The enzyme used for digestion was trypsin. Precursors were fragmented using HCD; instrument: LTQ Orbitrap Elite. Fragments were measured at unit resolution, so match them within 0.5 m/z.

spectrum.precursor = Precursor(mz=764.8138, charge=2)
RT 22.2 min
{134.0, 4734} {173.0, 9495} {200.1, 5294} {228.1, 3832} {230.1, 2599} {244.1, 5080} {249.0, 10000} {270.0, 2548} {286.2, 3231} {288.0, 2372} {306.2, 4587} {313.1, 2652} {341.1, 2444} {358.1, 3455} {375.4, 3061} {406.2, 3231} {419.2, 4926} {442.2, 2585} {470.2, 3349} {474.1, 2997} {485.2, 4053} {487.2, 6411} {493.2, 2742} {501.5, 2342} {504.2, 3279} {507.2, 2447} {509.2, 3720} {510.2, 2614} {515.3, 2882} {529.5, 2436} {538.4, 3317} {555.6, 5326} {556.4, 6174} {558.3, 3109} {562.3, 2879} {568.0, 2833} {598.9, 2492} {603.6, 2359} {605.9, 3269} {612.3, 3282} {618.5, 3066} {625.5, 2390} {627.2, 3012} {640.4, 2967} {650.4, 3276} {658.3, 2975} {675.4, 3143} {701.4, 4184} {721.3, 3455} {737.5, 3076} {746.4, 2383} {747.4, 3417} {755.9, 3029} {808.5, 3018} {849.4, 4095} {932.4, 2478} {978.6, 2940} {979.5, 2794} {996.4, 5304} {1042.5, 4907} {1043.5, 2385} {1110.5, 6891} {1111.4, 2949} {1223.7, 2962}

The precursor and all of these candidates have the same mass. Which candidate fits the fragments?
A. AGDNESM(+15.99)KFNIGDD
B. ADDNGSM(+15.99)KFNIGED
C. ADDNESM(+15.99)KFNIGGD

A
A count of matched b and y ions gives 17 for A, 2 for B and 3 for C.

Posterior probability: 99%
Peak labels:
m/z 134.0: y1
m/z 249.0: y2
m/z 306.2: y3
m/z 419.2: y4
m/z 808.5: y7
m/z 1042.5: y9
m/z 244.1: b3
m/z 358.1: b4
m/z 487.2: b5
m/z 721.3: b7
m/z 849.4: b8
m/z 996.4: b9
m/z 1110.5: b10
m/z 1223.7: b11
m/z 612.3: b11^2
m/z 288.0: y3-H2O
m/z 341.1: b4-NH3
m/z 470.2: b5-NH3
m/z 755.9: parent-H2O^2
m/z 1043.5: y9 13C
m/z 1111.4: b10 13C